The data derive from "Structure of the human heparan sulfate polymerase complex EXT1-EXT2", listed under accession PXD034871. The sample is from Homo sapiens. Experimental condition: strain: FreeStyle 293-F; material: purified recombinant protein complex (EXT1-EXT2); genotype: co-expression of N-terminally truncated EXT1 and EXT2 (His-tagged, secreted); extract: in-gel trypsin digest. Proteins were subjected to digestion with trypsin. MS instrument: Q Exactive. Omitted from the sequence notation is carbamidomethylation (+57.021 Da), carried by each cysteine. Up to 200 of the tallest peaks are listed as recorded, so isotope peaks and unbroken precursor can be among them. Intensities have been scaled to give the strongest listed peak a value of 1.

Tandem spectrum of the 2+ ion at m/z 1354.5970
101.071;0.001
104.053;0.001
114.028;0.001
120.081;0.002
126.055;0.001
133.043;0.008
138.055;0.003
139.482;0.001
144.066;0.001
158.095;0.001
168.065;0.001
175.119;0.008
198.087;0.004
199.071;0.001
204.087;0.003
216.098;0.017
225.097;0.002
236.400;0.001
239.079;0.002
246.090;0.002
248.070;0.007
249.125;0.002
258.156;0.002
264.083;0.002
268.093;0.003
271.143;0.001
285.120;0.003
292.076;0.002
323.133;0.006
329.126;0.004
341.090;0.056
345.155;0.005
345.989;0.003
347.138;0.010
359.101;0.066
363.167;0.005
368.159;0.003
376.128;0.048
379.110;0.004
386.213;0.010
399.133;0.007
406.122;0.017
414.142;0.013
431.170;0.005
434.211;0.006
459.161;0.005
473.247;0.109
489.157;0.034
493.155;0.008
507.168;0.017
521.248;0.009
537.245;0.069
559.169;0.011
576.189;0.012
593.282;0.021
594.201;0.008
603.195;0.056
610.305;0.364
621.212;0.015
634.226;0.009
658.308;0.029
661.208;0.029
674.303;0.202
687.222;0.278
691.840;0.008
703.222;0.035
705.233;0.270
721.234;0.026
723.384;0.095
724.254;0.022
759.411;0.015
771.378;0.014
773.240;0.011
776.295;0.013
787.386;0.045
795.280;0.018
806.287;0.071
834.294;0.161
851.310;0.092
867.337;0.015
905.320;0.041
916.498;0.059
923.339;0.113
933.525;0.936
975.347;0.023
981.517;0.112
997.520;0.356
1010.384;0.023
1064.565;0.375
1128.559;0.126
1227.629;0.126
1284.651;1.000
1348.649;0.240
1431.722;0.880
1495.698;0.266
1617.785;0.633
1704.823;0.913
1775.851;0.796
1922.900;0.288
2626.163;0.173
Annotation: 175.12 y1 +R; 537.25 y4 +SQM(ox); 674.30 y5 +H; 787.39 y6 +I; 997.52 y8 +PL; 1128.56 y9 +M; 1348.65 y11 +GY; 216.10 b2 +QS; 376.13 b3 +C; 507.17 b4 +M; 621.21 b5 +N; 158.10 y1-NH3; 258.16 y2-CH4SO; 386.21 y3-CH4SO; 473.25 y4-CH4SO; 610.31 y5-CH4SO; 723.38 y6-CH4SO; 933.53 y8-CH4SO; 1064.57 y9-CH4SO; 1227.63 y10-CH4SO; 1284.65 y11-CH4SO; 1431.72 y12-CH4SO; 1704.82 y14-CH4SO; 198.09 b2-H2O; 199.07 b2-NH3; 359.10 b3-NH3; 489.16 b4-H2O; 603.20 b5-H2O; 705.23 b6-NH3; 851.31 b7-H2O; 923.34 b8-NH3; 101.07 a1; 329.13 MNT-H2O internal; 345.16 ASW internal; 347.14 MNT internal; 363.17 NTF internal; 368.16 FGY internal; 379.11 SCM internal; 406.12 CMN internal; 493.16 SCMN internal; 104.05 imm. M; 120.08 imm. F; 133.04 imm. C(cam)
Proposed peptides: {"QSCMNTFASWFGYMPLIHSQM(ox)R": "near certain"}
Chemical formula: C119H174N32O33S4
Precursor mass error: -0.3 ppm
Intensity explained: 66%
Measured neutral mass: 2707.179 Da
Residues the ladder does not order: Q1-S2, T6-F11, G12-Y13, P15-L16, S19-M21